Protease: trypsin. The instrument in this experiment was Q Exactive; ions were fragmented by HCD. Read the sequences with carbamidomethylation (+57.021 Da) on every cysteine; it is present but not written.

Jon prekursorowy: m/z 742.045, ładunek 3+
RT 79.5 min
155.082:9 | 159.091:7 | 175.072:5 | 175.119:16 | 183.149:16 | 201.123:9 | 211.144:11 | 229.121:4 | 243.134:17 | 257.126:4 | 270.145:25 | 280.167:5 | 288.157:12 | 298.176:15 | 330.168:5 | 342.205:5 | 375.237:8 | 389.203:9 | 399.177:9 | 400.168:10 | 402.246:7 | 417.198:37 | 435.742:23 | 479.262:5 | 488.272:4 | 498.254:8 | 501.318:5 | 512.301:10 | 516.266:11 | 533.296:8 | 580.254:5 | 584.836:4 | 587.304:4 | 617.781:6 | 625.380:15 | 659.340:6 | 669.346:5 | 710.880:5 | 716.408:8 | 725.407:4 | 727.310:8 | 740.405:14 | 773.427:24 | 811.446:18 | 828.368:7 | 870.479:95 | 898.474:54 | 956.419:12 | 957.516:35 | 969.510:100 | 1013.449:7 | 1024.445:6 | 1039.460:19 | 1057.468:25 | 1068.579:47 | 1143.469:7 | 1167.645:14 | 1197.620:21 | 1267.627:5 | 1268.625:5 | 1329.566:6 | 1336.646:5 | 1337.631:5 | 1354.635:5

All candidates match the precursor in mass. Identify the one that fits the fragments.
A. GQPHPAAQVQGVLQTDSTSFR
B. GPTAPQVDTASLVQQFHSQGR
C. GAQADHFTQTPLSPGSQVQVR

It is C, GAQADHFTQTPLSPGSQVQVR. The counts of b and y ions that match are 2 for A, 2 for B and 18 for C.

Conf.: 0.99
Ions assigned: 870.479 is y8+; 957.516 is y9+; 1057.468 is b10+; 773.427 is y7+; 435.742 is y8++; 1039.460 is b10-H2O+; 175.119 is y1+; 298.176 is internal PLS; 740.405 is y14-H2O++; 1167.645 is y11+; 956.419 is b9+; 716.408 is y6+; 727.310 is b7+; 828.368 is b8+; 402.246 is y3+; 479.262 is y9++; 501.318 is y4+; 280.167 is internal PLS-H2O; 1354.635 is b13+; 580.254 is b6+; 1336.646 is b13-H2O+; 1268.625 is b12+ iso1; 1337.631 is b13-NH3+; 1267.627 is b12+; 257.126 is b3+